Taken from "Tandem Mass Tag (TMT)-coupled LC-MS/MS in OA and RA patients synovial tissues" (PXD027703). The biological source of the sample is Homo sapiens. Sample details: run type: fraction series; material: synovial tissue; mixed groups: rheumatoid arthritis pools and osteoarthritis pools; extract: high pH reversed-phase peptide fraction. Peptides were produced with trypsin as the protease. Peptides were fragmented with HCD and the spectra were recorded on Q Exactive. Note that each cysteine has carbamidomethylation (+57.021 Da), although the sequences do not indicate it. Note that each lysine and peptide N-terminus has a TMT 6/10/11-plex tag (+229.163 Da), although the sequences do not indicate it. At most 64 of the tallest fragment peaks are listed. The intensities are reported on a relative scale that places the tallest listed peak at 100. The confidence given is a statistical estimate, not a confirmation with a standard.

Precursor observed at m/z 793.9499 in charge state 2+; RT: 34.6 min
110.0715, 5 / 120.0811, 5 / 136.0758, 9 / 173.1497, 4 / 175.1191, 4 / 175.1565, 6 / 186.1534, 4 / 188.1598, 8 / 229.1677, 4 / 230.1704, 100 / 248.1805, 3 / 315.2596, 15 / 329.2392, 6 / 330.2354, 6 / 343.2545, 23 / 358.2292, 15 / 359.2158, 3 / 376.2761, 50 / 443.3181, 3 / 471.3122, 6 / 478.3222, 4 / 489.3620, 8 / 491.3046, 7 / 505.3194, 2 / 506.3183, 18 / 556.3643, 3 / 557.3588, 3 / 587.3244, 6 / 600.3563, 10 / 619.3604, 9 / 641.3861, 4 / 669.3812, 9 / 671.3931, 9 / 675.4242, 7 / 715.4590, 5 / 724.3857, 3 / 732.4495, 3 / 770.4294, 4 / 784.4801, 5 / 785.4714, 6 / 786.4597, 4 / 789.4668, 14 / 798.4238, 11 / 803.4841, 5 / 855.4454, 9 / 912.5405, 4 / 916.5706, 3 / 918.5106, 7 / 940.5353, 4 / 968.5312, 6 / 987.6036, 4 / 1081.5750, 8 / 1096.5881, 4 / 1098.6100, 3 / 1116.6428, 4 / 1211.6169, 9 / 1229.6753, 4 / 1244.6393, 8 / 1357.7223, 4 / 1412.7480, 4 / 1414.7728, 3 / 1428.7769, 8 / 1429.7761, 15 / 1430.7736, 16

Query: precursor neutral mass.
With 1.00728 as the proton mass, (m/z − 1.00728) × 2 = 1585.885 Da.

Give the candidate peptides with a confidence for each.
- LYYEGLQDK | confident, 99%

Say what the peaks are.
230.1704 -> whole tag, 376.2761 -> y1, 343.2545 -> b1, 506.3183 -> b2, 315.2596 -> a1, 789.4668 -> y5, 798.4238 -> b4, 855.4454 -> b5, 669.3812 -> b3, 136.0758 -> Y immonium, 1211.6169 -> b8, 619.3604 -> y3, 1081.5750 -> y7, 1244.6393 -> y8, 491.3046 -> y2, 918.5106 -> y6, 968.5312 -> b6, 940.5353 -> a6, 641.3861 -> a3, 478.3222 -> a2, 1096.5881 -> b7, 770.4294 -> a4, 732.4495 -> y4
Looks chimeric with: QIEALQGELK (2+, m/z 793.98): 471.3122 -> b2, 489.3620 -> y2, 600.3563 -> b3, 671.3931 -> b4, 675.4242 -> y4, 784.4801 -> b5, 803.4841 -> y5, 912.5405 -> b6, 916.5706 -> y6, 987.6036 -> y7, 1116.6428 -> y8